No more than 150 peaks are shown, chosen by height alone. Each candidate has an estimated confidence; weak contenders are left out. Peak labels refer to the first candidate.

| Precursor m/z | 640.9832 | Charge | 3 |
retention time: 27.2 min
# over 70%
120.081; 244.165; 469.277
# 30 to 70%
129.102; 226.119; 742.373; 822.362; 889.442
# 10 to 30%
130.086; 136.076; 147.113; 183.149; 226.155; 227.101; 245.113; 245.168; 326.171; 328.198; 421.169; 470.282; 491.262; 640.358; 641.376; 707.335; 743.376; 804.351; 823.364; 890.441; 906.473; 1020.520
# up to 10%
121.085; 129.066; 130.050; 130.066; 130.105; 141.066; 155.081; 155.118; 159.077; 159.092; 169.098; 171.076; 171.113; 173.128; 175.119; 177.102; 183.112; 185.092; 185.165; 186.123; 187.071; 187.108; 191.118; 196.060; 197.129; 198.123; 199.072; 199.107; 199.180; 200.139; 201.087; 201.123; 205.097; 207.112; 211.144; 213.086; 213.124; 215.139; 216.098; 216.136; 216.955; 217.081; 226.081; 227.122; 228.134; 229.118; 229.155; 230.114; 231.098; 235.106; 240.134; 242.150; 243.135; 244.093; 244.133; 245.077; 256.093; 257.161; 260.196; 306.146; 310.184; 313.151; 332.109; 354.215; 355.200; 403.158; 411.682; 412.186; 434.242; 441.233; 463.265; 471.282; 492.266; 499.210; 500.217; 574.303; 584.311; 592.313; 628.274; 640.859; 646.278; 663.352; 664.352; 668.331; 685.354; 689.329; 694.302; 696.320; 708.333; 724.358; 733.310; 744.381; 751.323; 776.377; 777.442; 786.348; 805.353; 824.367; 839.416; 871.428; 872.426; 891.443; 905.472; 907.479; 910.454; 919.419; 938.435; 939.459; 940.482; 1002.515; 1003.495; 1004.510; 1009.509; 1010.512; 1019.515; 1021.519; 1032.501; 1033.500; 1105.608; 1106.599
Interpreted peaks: 147.113 is y1 +K; 244.165 is y2 +P; 469.277 is y4 +PQ; 584.311 is y5 +D; 685.354 is y6 +T; 742.373 is y7 +G; 889.442 is y8 +F; 1002.515 is y9 +I; 129.066 is b2 +AG; 257.161 is b3 +K; 328.198 is b4 +A; 491.262 is b5 +Y; 592.313 is b6 +T; 707.335 is b7 +D; 822.362 is b8 +D; 411.682 is b8++; 919.419 is b9 +P; 1032.501 is b10 +I; 129.102 is y1-H2O; 130.086 is y1-NH3; 226.155 is y2-H2O; 354.215 is y3-H2O; 355.200 is y3-NH3; 668.331 is y6-NH3; 724.358 is y7-H2O; 871.428 is y8-H2O; 240.134 is b3-NH3; 120.081 is b3-H2O++; 310.184 is b4-H2O; 574.303 is b6-H2O; 689.329 is b7-H2O; 804.351 is b8-H2O; 463.265 is a5; 1004.510 is a10; 141.066 is int. GT-H2O; 159.077 is int. GT; 177.102 is int. FG-CO; 183.149 is int. PI-CO; 185.092 is int. DP-CO; 186.123 is int. GK; 198.123 is int. PQ-CO; 199.072 is int. TD-H2O; 200.139 is int. KA; 205.097 is int. FG; 207.112 is int. AY-CO; 211.144 is int. PI; 213.086 is int. DP; 217.081 is int. TD; 226.119 is int. PQ; 235.106 is int. AY; 306.146 is int. FGT; 326.171 is int. DPI; 332.109 is int. TDD; 421.169 is int. FGTD; 136.076 is Imm-Y; 227.122 is int. PQ 13C; 245.168 is y2 13C; 412.186 is b8++ 13C; 470.282 is y4 13C; 471.282 is y4 13C2; 492.266 is b5 13C; 708.333 is b7 13C; 743.376 is y7 13C; 744.381 is y7 13C2; 805.353 is b8-H2O 13C; 823.364 is b8 13C; 824.367 is b8 13C2; 872.426 is y8-H2O 13C; 890.441 is y8 13C; 891.443 is y8 13C2; 1033.500 is b10 13C
Peptide candidates: {"AGKAYTDDPIFGTDPQPK": "secure, 99%"}
Calculated mass: 1919.9265 Da; Precursor mass error: +0.7 ppm; Intensity explained: 70%; Bonds covered: 15 of 17; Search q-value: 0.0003; Measured neutral mass: 1919.928 Da; Residues the ladder does not order: A1-G2, P15-Q16

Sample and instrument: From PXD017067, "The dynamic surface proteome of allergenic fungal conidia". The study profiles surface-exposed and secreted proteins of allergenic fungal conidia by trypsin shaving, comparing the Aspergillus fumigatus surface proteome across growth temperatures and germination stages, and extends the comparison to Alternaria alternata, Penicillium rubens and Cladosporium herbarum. Recorded for this sample: organism: Alternaria alternata; material: resting conidia. Proteins were subjected to digestion with trypsin. Spectra were acquired on Q Exactive.